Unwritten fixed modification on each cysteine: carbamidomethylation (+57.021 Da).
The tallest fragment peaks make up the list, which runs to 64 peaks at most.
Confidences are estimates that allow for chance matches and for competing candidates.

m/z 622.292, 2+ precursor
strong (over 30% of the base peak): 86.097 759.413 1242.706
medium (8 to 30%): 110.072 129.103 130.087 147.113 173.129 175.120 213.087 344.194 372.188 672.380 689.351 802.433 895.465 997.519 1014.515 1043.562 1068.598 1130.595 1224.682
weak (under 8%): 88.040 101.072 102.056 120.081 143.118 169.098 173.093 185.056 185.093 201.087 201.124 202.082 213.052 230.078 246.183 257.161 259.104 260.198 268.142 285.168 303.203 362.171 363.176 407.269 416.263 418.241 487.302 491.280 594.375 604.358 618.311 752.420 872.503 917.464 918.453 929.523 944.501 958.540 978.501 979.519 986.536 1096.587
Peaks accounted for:
147.11,y1 +K
618.31,y5
689.35,y6 +A
802.43,y7 +L
917.46,y8 +D
1014.52,y9 +P
230.08,b2 +DN
129.10,y1-H2O
130.09,y1-NH3
213.05,b2-NH3
88.04,a1
202.08,a2
86.10,Imm-L/I
102.06,Imm-E
Peptide candidates:
1) DNPDLANEVEK - 98%
Modified residues: none | Molecular formula: C51H82N14O22 | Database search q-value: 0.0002 | Source protein: Protein RecA (recA, A0ABY3YXJ4) | Taxon: Streptomyces rimosus | Observed mass: 1242.569 Da | Stretches of unproven order: D1-N2, N7-E10

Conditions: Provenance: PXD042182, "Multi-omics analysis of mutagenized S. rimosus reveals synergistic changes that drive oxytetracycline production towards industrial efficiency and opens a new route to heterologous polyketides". Sample: Streptomyces rimosus subsp. rimosus. The sample: material: cells. Cleaved with trypsin. These spectra were measured on Q Exactive HF. Fragments with a clear isotope pattern were recalculated as singly charged ions.